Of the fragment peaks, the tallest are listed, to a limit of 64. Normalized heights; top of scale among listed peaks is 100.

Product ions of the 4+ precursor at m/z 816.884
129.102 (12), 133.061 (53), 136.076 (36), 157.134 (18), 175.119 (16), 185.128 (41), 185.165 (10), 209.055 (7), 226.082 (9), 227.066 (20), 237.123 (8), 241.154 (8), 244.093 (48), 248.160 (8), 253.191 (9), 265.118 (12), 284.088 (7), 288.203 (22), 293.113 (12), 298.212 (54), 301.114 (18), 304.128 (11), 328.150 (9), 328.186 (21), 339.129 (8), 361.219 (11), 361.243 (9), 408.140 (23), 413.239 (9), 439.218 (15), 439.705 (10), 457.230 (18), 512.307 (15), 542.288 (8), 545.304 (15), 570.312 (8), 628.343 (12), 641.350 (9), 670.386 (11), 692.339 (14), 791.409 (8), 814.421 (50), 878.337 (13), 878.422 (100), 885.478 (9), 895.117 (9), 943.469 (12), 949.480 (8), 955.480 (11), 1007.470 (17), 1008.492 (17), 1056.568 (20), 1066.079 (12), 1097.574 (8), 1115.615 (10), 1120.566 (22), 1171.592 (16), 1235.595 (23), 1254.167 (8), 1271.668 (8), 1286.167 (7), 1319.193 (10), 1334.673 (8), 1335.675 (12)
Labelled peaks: y1 at 175.119, y2 at 288.203, y5 at 545.304, y6 at 692.339, y7 at 791.409, y9 at 949.480, b2 at 244.093, b3 at 301.114, y6-CH4SO at 628.343, y9-CH4SO at 885.478, b2-H2O at 226.082, b2-NH3 at 227.066, b3-NH3 at 284.088, int YED at 408.140, immonium Y at 136.076
Peptide: DQGTYEDYVEGLRVFDKEGNGTVM[Oxidation]GAEIR - very likely, 90%
Share of listed intensity explained: 24%; Cleavages seen: 8 of 28; Protein match: Myosin light polypeptide 6 (MYL6, P60660); Protein positions: 82-110; Observed mass: 3263.507 Da; Residues whose order the peaks leave open: D1-Q2, T4-N20, G21-T22, G25-E27

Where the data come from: Source species: Homo sapiens. Experimental condition: clinical group: histologically normal; time: fetal; material: gut; extract: basic reversed-phase peptide fractionation; method: basic reversed-phase fractionation, LTQ Orbitrap Elite; fraction: 11. The digesting enzyme was trypsin. Fragmentation was carried out by HCD.